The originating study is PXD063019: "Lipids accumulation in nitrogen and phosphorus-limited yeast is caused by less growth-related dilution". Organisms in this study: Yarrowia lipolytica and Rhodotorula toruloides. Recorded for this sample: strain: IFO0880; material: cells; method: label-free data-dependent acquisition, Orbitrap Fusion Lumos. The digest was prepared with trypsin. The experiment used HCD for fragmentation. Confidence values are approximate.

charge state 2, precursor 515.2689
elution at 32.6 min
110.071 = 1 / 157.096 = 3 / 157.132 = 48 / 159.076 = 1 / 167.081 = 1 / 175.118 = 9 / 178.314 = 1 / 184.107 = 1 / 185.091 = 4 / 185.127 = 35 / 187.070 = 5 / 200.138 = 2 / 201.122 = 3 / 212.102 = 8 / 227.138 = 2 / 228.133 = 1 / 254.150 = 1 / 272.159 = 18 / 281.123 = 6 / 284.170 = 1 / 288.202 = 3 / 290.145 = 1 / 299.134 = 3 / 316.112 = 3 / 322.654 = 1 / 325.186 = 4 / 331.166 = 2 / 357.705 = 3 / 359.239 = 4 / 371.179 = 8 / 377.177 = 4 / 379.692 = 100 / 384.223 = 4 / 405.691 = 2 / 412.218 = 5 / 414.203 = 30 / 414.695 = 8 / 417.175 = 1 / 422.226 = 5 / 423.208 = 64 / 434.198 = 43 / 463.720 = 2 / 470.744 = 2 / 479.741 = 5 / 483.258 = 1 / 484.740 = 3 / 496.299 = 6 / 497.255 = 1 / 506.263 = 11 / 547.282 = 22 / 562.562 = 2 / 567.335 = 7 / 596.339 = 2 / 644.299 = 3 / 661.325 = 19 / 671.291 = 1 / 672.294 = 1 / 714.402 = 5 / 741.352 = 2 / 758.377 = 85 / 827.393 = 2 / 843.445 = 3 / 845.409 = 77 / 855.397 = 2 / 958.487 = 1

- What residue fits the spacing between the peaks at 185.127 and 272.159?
  The peaks are 87.032 apart, matching serine (S) with residue mass 87.032.

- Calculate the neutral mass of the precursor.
  Mass (neutral) 1028.523 Da, computed as (m/z − 1.00728) × 2.

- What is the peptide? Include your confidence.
  ALSPNIGSDR
Conf.: secure, 99%

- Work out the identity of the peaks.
  y7^2 = 379.692, y7 = 758.377, y8 = 845.409, y8^2 = 423.208, a2 = 157.132, y4 = 434.198, b2 = 185.127, y8-18^2 = 414.203, y5 = 547.282, y6 = 661.325, b3 = 272.159, p-18^2 = 506.263, y1 = 175.118, internal-PN = 212.102, y8-17^2 = 414.695, y7-17^2 = 371.179, internal-SPN-18 = 281.123, internal-LSPN = 412.218, internal-PNI = 325.186, y3 = 377.177, internal-SP = 185.091, internal-SP-28 = 157.096, internal-SPN = 299.134, y6-17 = 644.299, internal-LS = 201.122, internal-NI-28 = 200.138, y6^2 = 331.166, y9-18^2 = 470.744, y7-17 = 741.352, b6 = 596.339, y8-18 = 827.393, b3-18 = 254.150, internal-NI = 228.133, internal-PN-28 = 184.107, y9 = 958.487, y4-17 = 417.175, internal-SP-18 = 167.081, y6-17^2 = 322.654, b5 = 483.258, y2 = 290.145

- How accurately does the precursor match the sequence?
  Calc. m/z 515.2698, error -1.8 ppm.

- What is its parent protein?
  Ran-specific GTPase-activating protein (Rt10032_c01g0061, A0A511K989, Rhodotorula toruloides), residues 100 to 109; the same sequence is also encoded elsewhere (other genes: 2).

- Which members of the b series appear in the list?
  b2, b3, b5 and b6.

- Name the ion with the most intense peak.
  m/z 379.692: y7^2, the last 7 residues (PNIGSDR), charge 2+.